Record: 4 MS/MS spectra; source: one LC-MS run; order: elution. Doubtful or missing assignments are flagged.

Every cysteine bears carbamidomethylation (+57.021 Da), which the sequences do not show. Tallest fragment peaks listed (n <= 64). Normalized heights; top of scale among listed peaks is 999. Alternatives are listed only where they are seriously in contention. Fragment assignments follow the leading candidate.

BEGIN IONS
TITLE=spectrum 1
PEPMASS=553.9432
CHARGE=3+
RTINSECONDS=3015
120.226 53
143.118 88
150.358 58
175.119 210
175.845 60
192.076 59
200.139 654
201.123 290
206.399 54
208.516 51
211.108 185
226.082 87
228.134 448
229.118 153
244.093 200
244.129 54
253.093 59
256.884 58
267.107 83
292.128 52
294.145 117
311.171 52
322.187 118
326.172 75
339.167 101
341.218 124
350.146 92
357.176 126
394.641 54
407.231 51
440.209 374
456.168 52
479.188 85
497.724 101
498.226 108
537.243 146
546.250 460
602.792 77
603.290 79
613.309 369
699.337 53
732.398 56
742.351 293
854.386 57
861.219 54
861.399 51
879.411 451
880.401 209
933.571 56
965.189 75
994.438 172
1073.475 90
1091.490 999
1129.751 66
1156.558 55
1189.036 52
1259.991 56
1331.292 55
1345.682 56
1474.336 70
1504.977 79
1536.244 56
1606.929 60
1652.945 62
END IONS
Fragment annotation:
m/z 175.12: y1 +R
m/z 322.19: y2 +F
m/z 613.31: y4 +YQ
m/z 742.35: y5 +E
m/z 879.41: y6 +H
m/z 440.21: y6(2+)
m/z 994.44: y7 +D
m/z 497.72: y7(2+)
m/z 1091.49: y8 +P
m/z 546.25: y8(2+)
m/z 602.79: y9(2+) +L
m/z 228.13: b2 +VQ
m/z 861.40: y6-H2O
m/z 1073.48: y8-H2O
m/z 537.24: y8-H2O(2+)
m/z 211.11: b2-NH3
m/z 200.14: a2
m/z 201.12: internal N[Deamidated]L-CO
m/z 229.12: internal N[Deamidated]L
m/z 244.09: internal QN[Deamidated]
m/z 253.09: internal DH
m/z 267.11: internal HE
m/z 292.13: internal YQ
m/z 326.17: internal LPD
m/z 350.15: internal PDH
m/z 357.18: internal QN[Deamidated]L
m/z 479.19: internal PDHE
m/z 498.23: y7(2+) M+1
m/z 603.29: y9(2+) M+1
Best match: VQN[Deamidated]LLPDHEYQFR (prob. 90%)
Formula: C75H110N20O23
Calculated monoisotopic mass: 1658.8053 Da

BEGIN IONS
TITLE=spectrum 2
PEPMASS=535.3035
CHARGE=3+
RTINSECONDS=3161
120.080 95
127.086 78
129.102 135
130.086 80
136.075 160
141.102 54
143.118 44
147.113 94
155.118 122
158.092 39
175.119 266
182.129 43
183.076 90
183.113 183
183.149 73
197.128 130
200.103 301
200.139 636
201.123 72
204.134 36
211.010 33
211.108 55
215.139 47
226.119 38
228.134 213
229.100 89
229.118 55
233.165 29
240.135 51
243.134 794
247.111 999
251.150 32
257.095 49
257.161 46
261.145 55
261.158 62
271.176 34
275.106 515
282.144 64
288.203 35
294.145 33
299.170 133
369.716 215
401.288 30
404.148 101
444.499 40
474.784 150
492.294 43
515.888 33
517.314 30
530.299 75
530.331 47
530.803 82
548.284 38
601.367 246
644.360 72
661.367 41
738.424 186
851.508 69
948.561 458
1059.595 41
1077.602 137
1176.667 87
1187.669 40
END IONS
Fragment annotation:
m/z 175.12: y1 +R
m/z 288.20: y2 +L
m/z 401.29: y3 +I
m/z 530.33: y4 +E
m/z 601.37: y5 +A
m/z 738.42: y6 +H
m/z 369.72: y6(2+)
m/z 851.51: y7 +L
m/z 948.56: y8 +P
m/z 474.78: y8(2+)
m/z 1077.60: y9 +E
m/z 1176.67: y10 +V
m/z 228.13: b2 +NL
m/z 299.17: b3 +A
m/z 158.09: y1-NH3
m/z 1059.60: y9-H2O
m/z 530.30: y9-H2O(2+)
m/z 644.36: y11-NH3(2+)
m/z 211.11: b2-NH3
m/z 282.14: b3-NH3
m/z 200.14: a2
m/z 271.18: a3
m/z 548.28: internal PLHAE
m/z 661.37: internal PLHAEI
m/z 530.80: y9-H2O(2+) M+1
Best match: NLAQVEPLHAEILR with an M+1 precursor (prob. 90%)
Formula: C71H119N21O21
Calculated monoisotopic mass: 1601.8889 Da

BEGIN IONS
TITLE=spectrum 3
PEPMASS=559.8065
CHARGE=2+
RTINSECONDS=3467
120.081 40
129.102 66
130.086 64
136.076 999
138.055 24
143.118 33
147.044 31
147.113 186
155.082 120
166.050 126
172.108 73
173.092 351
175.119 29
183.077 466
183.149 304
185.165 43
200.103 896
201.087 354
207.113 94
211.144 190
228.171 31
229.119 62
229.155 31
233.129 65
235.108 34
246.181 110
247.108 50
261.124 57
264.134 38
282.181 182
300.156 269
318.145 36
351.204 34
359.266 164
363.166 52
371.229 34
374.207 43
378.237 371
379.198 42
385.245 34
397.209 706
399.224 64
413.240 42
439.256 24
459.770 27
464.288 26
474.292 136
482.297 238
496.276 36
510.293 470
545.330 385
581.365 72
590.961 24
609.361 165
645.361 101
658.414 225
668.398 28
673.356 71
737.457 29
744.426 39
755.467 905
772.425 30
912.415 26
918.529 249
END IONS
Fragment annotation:
m/z 147.11: y1 +K
m/z 246.18: y2 +V
m/z 359.27: y3 +L
m/z 474.29: y4 +D
m/z 545.33: y5 +A
m/z 658.41: y6 +I
m/z 755.47: y7 +P
m/z 378.24: y7(2+)
m/z 918.53: y8 +Y
m/z 459.77: y8(2+)
m/z 200.10: b2 +AQ
m/z 363.17: b3 +Y
m/z 129.10: y1-H2O
m/z 130.09: y1-NH3
m/z 228.17: y2-H2O
m/z 229.16: y2-NH3
m/z 737.46: y7-H2O
m/z 183.08: b2-NH3
m/z 172.11: a2
m/z 183.15: internal PI-CO
m/z 211.14: internal PI
m/z 229.12: internal DL
m/z 233.13: internal YP-CO
m/z 261.12: internal YP
m/z 282.18: internal PIA
m/z 300.16: internal IAD
m/z 374.21: internal YPI
m/z 397.21: internal PIAD
m/z 399.22: internal ADLV
m/z 413.24: internal IADL
m/z 510.29: internal PIADL
m/z 609.36: internal PIADLV
m/z 136.08: imm(Y)
Best match: AQYPIADLVK with an M+1 precursor (prob. 65%); alternatively AQ[Deamidated]YPIADLVK (prob. 25%)
The 1 Da shift has two readings: isotope or deamidation.

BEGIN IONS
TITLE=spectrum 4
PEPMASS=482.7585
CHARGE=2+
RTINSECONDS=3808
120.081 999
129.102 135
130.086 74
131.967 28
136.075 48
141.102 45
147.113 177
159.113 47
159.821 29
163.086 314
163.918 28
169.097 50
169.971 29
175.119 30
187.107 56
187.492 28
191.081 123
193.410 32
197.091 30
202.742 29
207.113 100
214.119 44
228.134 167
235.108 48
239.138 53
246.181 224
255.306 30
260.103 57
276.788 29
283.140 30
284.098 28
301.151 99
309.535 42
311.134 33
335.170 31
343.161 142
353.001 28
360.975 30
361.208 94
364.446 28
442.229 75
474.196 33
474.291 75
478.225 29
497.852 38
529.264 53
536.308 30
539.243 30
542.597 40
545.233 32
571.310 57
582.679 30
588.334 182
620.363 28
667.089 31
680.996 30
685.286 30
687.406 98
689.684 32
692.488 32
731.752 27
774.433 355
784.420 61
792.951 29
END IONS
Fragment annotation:
m/z 147.11: y1 +K
m/z 246.18: y2 +V
m/z 361.21: y3 +D
m/z 474.29: y4 +L
m/z 588.33: y5 +N
m/z 687.41: y6 +V
m/z 774.43: y7 +S
m/z 191.08: b1 +[Carbamyl]-F
m/z 129.10: y1-H2O
m/z 130.09: y1-NH3
m/z 571.31: y5-NH3
m/z 260.10: b2-H2O
m/z 474.20: b4-NH3
m/z 163.09: a1
m/z 159.11: internal SV-CO
m/z 169.10: internal SV-H2O
m/z 187.11: internal SV
m/z 214.12: internal VN
m/z 228.13: internal NL
m/z 283.14: internal SVN-H2O
m/z 301.15: internal SVN
m/z 343.16: internal NLD
m/z 442.23: internal VNLD
m/z 120.08: imm(F)
Best match: [Carbamyl]-FSVNLDVK (prob. 99%)
Formula: C43H69N11O14
Calculated monoisotopic mass: 963.5025 Da

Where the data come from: Derived from Homo sapiens. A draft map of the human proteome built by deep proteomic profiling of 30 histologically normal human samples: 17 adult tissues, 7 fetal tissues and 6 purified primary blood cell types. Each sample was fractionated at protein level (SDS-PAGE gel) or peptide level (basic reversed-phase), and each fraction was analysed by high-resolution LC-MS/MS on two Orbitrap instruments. Conditions of this sample: clinical group: histologically normal; time: adult; material: heart; extract: basic reversed-phase peptide fractionation; method: basic reversed-phase fractionation, LTQ Orbitrap Elite; fraction: 12. Digestion of the proteins employed trypsin. Fragmentation: HCD.